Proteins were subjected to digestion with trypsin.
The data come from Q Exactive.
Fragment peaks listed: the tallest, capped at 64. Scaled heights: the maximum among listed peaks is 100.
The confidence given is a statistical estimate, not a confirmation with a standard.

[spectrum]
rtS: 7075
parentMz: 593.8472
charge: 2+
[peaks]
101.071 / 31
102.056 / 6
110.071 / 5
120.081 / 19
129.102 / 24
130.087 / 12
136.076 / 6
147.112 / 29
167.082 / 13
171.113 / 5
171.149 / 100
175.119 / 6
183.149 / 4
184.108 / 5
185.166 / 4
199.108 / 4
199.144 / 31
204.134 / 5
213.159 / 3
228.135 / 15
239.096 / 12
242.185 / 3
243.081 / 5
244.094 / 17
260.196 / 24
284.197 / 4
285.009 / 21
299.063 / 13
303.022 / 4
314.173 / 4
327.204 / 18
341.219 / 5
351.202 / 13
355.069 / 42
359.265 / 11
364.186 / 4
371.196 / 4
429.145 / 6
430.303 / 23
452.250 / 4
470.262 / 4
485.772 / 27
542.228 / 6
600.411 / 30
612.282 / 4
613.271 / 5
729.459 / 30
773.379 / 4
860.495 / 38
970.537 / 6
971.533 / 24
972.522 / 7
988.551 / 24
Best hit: VVQMEGLAVLK - firm
Mods: none
Elemental formula: C53H95N13O15S
Calculated monoisotopic mass: 1185.6791 Da
Precursor error: +0.6 ppm
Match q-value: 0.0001
Precursor neutral mass: 1185.680 Da
Assigned peaks: 101.071 [Imm-Q], 102.056 [Imm-E], 129.102 [y1-H2O], 130.087 [y1-NH3], 147.112 [y1], 171.113 [int. GL], 171.149 [a2], 185.166 [int. VL-CO], 199.144 [b2], 213.159 [int. VL], 228.135 [int. VQ], 242.185 [y2-H2O], 260.196 [y2], 284.197 [int. LAV], 327.204 [b3], 341.219 [int. GLAV], 359.265 [y3], 430.303 [y4], 485.772 [y9-H2O++], 600.411 [y6], 729.459 [y7], 860.495 [y8], 970.537 [y9-H2O], 971.533 [y9-NH3], 988.551 [y9]